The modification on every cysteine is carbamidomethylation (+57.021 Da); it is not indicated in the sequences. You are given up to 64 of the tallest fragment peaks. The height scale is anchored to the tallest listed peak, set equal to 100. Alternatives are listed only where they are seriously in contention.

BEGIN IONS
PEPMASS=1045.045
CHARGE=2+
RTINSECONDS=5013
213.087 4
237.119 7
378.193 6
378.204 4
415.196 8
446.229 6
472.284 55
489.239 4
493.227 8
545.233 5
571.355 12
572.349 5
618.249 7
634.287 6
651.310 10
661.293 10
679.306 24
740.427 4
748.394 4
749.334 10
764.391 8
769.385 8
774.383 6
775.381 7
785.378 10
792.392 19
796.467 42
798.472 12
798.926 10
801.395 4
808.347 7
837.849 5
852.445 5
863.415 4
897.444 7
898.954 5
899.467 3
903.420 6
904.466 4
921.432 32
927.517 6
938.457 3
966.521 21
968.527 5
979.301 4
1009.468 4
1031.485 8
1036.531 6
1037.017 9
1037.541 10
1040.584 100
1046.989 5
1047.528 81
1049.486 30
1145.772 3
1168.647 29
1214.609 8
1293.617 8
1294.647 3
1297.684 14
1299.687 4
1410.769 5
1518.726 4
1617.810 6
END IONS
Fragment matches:
472.28 → y4+
571.36 → y5+ +V
796.47 → y8+ +PGA
1040.58 → y10+ +PF
1168.65 → y11+ +Q
1297.68 → y12+ +E
1410.77 → y13+ +L
798.93 → y14++ +W
378.20 → b3+ +TYL
493.23 → b4+ +D
679.31 → b5+ +W
792.39 → b6+ +L
921.43 → b7+ +E
1049.49 → b8+ +Q
1293.62 → b10+ +PF
1518.73 → b13+ +PGA
1617.81 → b14+ +V
904.47 → y16-NH3++
661.29 → b5-H2O+
774.38 → b6-H2O+
903.42 → b7-H2O+
1031.49 → b8-H2O+
237.12 → a2+
651.31 → a5+
764.39 → a6+
1036.53 → parent-NH3++
415.20 → internal LDW
Potential peptides:
1. TYLDWLEQPFPGAVPSLR - 0.99
Formula: C99H145N23O27
Theoretical neutral mass: 2088.0680 Da
Cleavages seen: 9 of 17
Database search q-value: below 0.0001
Protein match: Membrane-bound acylglycerophosphatidylinositol O-acyltransferase MBOAT7 (MBOAT7, Q96N66)
Taxon: Homo sapiens
Precursor neutral mass: 2088.075 Da
Stretches of unproven order: T1-L3, P9-F10, P11-A13, P15-R18

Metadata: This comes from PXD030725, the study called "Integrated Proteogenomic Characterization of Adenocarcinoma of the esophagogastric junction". The sample is from Homo sapiens. Sample conditions: material: esophagogastric junction tissue. Proteins were proteolysed with trypsin. MS used: autoflex.